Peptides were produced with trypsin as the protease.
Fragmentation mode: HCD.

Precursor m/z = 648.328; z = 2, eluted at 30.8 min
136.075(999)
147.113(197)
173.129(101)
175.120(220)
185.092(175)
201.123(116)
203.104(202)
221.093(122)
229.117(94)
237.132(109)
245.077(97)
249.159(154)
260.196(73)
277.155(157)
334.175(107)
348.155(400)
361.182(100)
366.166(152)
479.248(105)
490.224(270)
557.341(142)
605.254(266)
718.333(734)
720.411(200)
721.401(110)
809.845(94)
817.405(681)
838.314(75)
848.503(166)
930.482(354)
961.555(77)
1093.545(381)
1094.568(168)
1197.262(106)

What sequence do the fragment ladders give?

The precursor ion (m/z 648.328, charge 2+) has a neutral mass of 1294.641 Da.

y series (read from the C-terminus; start 19.018, water plus a proton):
y1 175.120: +156.102 = R
y? 361.182: +186.062 = a gap that fits W, or A + D, or E + G (order open)
y? 490.224: +129.042 = E
y? 605.254: +115.030 = D
y? 718.333: +113.079 = L/I
y? 817.405: +99.072 = V
y? 930.482: +113.077 = L/I
y? 1093.545: +163.063 = Y
Delta mass, final y ion to intact peptide (MH+): 202.10 = possibly T + T

b ions in order from the N-terminus, measured from a proton (1.007):
b2 203.104: +202.097 = a gap that fits A + M, or T + T (order open)
b3 366.166: +163.062 = Y
b4 479.248: +113.082 = L/I

What the steps support is [202.097]YLVLDE[186.062]R; they leave the rest open. Each L may be isoleucine.

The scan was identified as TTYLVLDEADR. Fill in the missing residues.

202.097 Da is TT, whose residues add up to 202.095.
186.062 Da is AD, whose residues add up to 186.064.
Total: 1294.640 Da calculated, 1294.641 Da from the precursor.

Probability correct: 0.99
Assignments: y1 175.12 | y3 361.18 | y4 490.22 | y5 605.25 | y6 718.33 | y7 817.41 | y8 930.48 | y9 1093.55 | b2 203.10 | b3 366.17 | b4 479.25 | b2-H2O 185.09 | b3-H2O 348.16 | int LD-CO 201.12 | int LD 229.12 | int DE 245.08 | int YL-CO 249.16 | int YL 277.16 | immonium Y 136.08